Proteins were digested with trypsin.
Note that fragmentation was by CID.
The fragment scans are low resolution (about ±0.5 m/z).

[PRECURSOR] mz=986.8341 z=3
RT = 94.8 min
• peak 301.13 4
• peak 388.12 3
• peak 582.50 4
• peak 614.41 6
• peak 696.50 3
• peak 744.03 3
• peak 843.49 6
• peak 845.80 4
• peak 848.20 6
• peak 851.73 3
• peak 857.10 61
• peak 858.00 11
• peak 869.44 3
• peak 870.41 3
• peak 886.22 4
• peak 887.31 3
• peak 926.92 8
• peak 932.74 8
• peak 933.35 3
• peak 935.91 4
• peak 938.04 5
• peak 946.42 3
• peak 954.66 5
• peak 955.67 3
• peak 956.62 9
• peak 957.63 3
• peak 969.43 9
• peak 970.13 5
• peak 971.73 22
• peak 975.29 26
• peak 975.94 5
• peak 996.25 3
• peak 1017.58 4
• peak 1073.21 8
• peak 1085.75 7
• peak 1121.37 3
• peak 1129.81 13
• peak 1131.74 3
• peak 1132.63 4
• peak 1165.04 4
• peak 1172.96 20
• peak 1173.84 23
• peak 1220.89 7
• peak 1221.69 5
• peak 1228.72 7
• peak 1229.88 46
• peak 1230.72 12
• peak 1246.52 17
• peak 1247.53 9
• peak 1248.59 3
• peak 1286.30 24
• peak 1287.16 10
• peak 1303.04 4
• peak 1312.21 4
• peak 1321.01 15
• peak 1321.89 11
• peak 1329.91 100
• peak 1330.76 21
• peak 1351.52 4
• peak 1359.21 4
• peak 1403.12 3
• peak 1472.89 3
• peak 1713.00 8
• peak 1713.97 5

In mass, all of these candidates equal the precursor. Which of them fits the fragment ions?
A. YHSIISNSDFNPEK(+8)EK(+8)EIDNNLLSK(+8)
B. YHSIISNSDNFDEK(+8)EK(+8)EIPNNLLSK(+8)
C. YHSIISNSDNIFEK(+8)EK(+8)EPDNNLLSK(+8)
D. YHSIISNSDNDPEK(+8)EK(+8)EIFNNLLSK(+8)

D.

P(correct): 99%
What each peak is: b2 (301.13); b3 (388.12); y5 (582.50); b5 (614.41); y6 (696.50); y12(2+) (744.03); y7 (843.49); y14(2+) (857.10); b15(2+) (869.44); y24(3+) (932.74); y8 (956.62); y8 isotope (957.63); y16(2+) (971.73); b9 (1017.58); y9 (1085.75); y19(2+) (1129.81); y20(2+) (1172.96); y21(2+) (1229.88); b11 (1246.52); b11 isotope (1247.53); y22(2+) (1286.30); y23-18(2+) or y23-17(2+) (1321.01); y23(2+) (1329.91); b23(2+) (1359.21); y14 (1713.00); y14 isotope (1713.97)